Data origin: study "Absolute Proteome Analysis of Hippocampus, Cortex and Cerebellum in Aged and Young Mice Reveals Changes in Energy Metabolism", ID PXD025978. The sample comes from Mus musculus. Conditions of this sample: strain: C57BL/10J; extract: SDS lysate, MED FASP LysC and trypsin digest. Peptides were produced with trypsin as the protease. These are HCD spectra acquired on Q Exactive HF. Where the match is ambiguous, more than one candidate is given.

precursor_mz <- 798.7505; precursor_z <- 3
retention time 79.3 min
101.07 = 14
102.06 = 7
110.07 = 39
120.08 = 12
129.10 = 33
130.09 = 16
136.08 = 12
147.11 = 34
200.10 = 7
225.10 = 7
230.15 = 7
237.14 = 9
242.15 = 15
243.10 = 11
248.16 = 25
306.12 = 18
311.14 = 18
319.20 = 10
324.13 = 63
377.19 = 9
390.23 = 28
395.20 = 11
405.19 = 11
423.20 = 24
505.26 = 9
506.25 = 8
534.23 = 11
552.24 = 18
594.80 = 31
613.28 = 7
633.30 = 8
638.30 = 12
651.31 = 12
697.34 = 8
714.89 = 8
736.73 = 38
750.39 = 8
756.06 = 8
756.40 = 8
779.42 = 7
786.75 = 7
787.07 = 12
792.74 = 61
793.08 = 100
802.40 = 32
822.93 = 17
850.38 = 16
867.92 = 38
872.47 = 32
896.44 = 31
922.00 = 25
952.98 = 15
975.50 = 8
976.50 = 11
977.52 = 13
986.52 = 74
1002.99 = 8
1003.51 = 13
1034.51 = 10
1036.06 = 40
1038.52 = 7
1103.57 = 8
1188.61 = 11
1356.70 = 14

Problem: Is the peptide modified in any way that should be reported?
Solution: No, there is none to report.

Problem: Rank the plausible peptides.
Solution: EGHVEVVSELLQREANVDAATK
Certainty: 0.99
Close rivals: n/a

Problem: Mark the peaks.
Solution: 793.08 parent-NH3(3+), 986.52 y18(2+), 324.13 b3, 792.74 parent-H2O(3+), 1036.06 y19(2+), 110.07 H immonium, 736.73 y20(3+), 147.11 y1, 129.10 y1-H2O, 872.47 y16(2+), 390.23 y4, 248.16 y2, 922.00 y17(2+), 423.20 b4, 306.12 b3-H2O, 552.24 b5, 822.93 y15(2+), 130.09 y1-NH3, 242.15 internal LQ, 101.07 Q immonium, 977.52 y18-H2O(2+), 651.31 b6, 395.20 y8(2+), 405.19 b4-H2O, 534.23 b5-H2O, 319.20 y3, 237.14 internal HV, 505.26 y5, 714.89 y13(2+), 633.30 b6-H2O, 779.42 y14(2+), 102.06 a1, 230.15 y2-H2O, 1038.52 b19(2+)